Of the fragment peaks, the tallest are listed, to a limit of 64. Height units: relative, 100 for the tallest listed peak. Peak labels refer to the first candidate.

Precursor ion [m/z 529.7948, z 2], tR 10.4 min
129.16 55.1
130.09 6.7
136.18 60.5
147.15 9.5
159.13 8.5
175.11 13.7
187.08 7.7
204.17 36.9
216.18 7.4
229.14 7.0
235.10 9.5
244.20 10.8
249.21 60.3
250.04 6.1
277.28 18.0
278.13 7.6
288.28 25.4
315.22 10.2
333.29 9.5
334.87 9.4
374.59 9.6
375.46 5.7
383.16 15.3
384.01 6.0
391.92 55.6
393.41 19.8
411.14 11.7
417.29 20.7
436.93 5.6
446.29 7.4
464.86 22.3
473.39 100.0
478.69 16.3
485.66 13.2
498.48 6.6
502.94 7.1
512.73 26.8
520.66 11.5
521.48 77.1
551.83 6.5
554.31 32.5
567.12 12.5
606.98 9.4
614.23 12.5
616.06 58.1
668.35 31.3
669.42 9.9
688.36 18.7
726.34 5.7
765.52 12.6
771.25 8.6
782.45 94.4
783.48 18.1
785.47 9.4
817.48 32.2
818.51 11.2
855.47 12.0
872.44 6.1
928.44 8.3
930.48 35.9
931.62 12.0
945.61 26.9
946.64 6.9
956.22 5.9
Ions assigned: 147.15 y1 +K | 204.17 y2 +G | 333.29 y3 +E | 446.29 y4 +L | 688.36 y6 +NQ | 817.48 y7 +E | 930.48 y8 +L | 726.34 b6 | 855.47 b7 +E | 129.16 y1-H2O | 187.08 y2-NH3 | 315.22 y3-H2O | 520.66 precursor-H2O 2+ | 818.51 y7 13C | 931.62 y8 13C
Assignment: KLENQLEGK
P(correct): 99%
Calculated mass: 1057.5768 Da; Error: -1.6 ppm; Explained intensity: 21%; Bond coverage: 7 of 8; Protein: Centrosomal protein of 290 kDa (CEP290, O15078); Position in protein: 1883-1891; Residues the ladder does not order: N4-Q5

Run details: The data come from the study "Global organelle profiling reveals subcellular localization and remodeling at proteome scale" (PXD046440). Organisms in this study: Homo sapiens and Human coronavirus OC43. Sample details: strain: HEK293; material: cells. The protease here was trypsin. The peptide ions were fragmented by HCD; the mass spectrometer was Orbitrap Fusion Lumos. Fragment tolerance: 0.5 m/z.